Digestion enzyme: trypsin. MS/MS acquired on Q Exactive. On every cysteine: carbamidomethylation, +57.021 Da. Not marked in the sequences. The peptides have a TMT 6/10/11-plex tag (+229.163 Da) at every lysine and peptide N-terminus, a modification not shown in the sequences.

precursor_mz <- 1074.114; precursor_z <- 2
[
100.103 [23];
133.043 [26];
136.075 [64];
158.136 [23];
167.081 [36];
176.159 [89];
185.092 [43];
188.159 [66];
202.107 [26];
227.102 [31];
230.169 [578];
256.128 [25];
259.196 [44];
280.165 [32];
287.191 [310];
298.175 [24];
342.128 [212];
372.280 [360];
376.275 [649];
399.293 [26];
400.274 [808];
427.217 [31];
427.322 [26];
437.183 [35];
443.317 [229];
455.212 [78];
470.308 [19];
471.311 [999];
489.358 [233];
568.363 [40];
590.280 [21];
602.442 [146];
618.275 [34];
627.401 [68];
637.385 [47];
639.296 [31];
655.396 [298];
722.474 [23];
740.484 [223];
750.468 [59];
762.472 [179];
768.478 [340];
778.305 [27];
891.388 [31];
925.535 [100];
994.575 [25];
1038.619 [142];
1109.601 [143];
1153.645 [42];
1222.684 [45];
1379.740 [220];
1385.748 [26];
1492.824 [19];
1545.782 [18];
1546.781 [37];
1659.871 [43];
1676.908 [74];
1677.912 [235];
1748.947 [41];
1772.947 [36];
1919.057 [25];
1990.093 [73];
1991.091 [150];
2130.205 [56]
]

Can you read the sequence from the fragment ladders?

Neutral mass 2146.213 Da (precursor m/z 1074.114, 2+).

y series, C-terminal end first, starting from the mass of water plus a proton (19.018):
y1 376.275: +357.257 = K(+229.16)
y2 489.358: +113.083 = L/I
y3 602.442: +113.084 = L/I
y4 762.472: +160.030 = C(+57.02)
y5 925.535: +163.063 = Y
y6 1038.619: +113.084 = L/I
y7 1153.645: +115.026 = D
y9 1379.740: +226.095 = a mass that would fit E + P
y10 1492.824: +113.084 = L/I
y12 1676.908: +184.084 = a mass that would fit P + S
Remainder from the last y ion to MH+: 470.31 = a mass that would fit L/I + Q, after taking off the terminal +229.16

The b-ion series, read from the N-terminus, with a start of 1.007 (one proton):
b1 287.191: +286.184 = G with the terminal +229.16
b2 400.274: +113.083 = L/I
b3 471.311: +71.037 = A
b4 568.363: +97.052 = P
b5 655.396: +87.033 = S
b6 768.478: +113.082 = L/I
b8 994.575: +226.097 = a mass that would fit E + P
b9 1109.601: +115.026 = D
b10 1222.684: +113.083 = L/I
b11 1385.748: +163.064 = Y
b12 1545.782: +160.034 = C(+57.02)
MH+ - H2O - last b ion: 583.43 = a gap of unknown composition

The steps fix GLAPSL(226.097 Da)DLYCLLK, where a mass stands for residues that they leave open. L = Leu or Ile.

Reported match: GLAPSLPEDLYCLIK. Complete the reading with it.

The gap of 226.097 is PE, calculated 226.095.
Its calculated mass is 2146.211 Da, and the precursor gives 2146.213.

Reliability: near certain
Fragment assignments:
376.275: y1
489.358: y2
602.442: y3
762.472: y4
925.535: y5
1038.619: y6
1153.645: y7
1379.740: y9
1492.824: y10
1676.908: y12
287.191: b1
400.274: b2
471.311: b3
568.363: b4
655.396: b5
768.478: b6
994.575: b8
1109.601: b9
1222.684: b10
1385.748: b11
1545.782: b12
1659.871: y12-NH3
637.385: b5-H2O
750.468: b6-H2O
259.196: a1
372.280: a2
443.317: a3
627.401: a5
740.484: a6
167.081: internal PS-H2O
185.092: internal PS
227.102: internal PE
256.128: internal APS
280.165: internal PSL-H2O
298.175: internal PSL
342.128: internal PED
427.217: internal SLPE
437.183: internal LYC
455.212: internal LPED
618.275: internal PEDLY
639.296: internal PSLPED
778.305: internal PEDLYC
133.043: C(cam) immonium
136.075: Y immonium
230.169: cleaved tag